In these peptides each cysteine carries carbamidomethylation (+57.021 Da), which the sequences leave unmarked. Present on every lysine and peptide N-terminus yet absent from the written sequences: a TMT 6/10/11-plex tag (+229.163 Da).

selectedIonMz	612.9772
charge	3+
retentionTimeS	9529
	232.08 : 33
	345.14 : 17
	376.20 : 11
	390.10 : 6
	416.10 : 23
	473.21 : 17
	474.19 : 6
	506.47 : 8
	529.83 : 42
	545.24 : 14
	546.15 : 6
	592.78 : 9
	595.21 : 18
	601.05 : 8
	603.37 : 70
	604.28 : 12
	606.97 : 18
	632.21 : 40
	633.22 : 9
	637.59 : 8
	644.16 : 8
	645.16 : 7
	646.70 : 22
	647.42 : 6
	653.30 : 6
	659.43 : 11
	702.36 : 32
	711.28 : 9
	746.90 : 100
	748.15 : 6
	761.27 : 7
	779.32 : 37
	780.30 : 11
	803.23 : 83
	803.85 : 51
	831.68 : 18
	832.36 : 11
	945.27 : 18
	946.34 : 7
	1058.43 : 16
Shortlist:
#1 GEDIGEDLFSEALGR | 0.99
Modifications: only the fixed ones
Formula: C76[13C]4H126N19[15N]O29
Mass error: -0.3 ppm
Cleavages seen: 8 of 14
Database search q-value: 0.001
Order not shown by the fragments: G1-I4, G5-D7, E11-A12
What each peak is: 232.08 y2; 345.14 y3; 390.10 y7++; 416.10 b2 or y4; 473.21 b7++; 529.83 b8++; 545.24 y5; 546.15 y5 isotope; 603.37 b9++; 606.97 prec-H2O+++; 632.21 y6; 633.22 y6 isotope; 644.16 b4; 646.70 b10++; 702.36 b11-H2O++ or y13-H2O++; 711.28 y13++ or b11++; 746.90 b12++; 761.27 y7-H2O; 779.32 y7; 780.30 y7 isotope; 803.23 b13++; 831.68 b14++; 945.27 b7; 946.34 b7 isotope; 1058.43 b8

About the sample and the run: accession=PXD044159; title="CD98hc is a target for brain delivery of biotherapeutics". Organism of origin: Homo sapiens. Protease used: trypsin. Acquired on Orbitrap Fusion with CID. Expect fragment mass errors of up to 0.5 m/z.